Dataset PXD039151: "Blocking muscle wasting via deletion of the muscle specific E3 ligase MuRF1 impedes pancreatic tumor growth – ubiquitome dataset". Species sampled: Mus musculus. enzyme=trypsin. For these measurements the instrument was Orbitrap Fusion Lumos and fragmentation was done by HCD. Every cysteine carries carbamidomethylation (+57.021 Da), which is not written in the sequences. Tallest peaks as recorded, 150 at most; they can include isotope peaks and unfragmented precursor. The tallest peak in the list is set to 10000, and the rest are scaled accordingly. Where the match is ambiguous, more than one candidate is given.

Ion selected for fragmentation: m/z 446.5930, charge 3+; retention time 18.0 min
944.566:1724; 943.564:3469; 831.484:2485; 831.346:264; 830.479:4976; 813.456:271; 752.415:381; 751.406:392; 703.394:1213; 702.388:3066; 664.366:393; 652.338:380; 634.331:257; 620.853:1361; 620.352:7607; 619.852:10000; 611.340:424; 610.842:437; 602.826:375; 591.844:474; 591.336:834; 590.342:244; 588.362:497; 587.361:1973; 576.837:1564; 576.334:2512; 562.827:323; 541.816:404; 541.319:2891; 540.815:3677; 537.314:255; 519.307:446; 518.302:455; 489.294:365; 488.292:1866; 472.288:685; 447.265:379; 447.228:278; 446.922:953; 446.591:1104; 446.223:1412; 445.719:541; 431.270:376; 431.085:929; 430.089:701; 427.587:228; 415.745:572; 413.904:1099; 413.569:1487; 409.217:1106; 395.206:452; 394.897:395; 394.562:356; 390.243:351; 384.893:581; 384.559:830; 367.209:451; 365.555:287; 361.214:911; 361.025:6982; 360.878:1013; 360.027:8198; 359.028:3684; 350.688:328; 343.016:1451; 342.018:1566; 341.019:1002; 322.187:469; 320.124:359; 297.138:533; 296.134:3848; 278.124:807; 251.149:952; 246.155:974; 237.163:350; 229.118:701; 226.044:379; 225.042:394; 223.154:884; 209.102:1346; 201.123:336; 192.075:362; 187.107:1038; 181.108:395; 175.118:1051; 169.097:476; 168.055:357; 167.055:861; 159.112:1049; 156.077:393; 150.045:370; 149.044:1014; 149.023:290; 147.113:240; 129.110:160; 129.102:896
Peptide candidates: {"VSAHIKDVK[+114.0429]AR": 0.99}
Precursor mass error: -0.3 ppm
Share of listed intensity explained: 65%
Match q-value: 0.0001
Protein match: Caveolae-associated protein 4 (Cavin4, A2AMM0)
Species: Mus musculus
Fragment annotation:
ion	m/z
y1	175.118
y2	246.155
y3	488.292
y4	587.361
y5	702.388
y6	830.479
y6(2+)	415.745
y7	943.564
y7(2+)	472.288
y8(2+)	540.815
y8(3+)	360.878
y9(2+)	576.334
y9(3+)	384.559
y10(2+)	619.852
y10(3+)	413.569
b2	187.107
b4	395.206
b7	751.406
y6-NH3	813.456
y10-H2O(2+)	610.842
b2-H2O	169.097
a2	159.112
a4	367.209
prec(3+)	446.591
AH-CO internal	181.108
AH internal	209.102
HI-CO internal	223.154
HI internal	251.149
SAH-H2O internal	278.124
SAH internal	296.134
AHI internal	322.187
SAHI internal	409.217
SAH internal iso1	297.138
y8(3+) iso1	361.214
y9(3+) iso1	384.893
y10(3+) iso1	413.904
prec(3+) iso1	446.922
y3 iso1	489.294
y8(2+) iso1	541.319
y8(2+) iso2	541.816
y9(2+) iso1	576.837
y4 iso1	588.362
y10-H2O(2+) iso1	611.340
y10(2+) iso1	620.352
y10(2+) iso2	620.853
y5 iso1	703.394
b7 iso1	752.415
y6 iso1	831.484
y7 iso1	944.566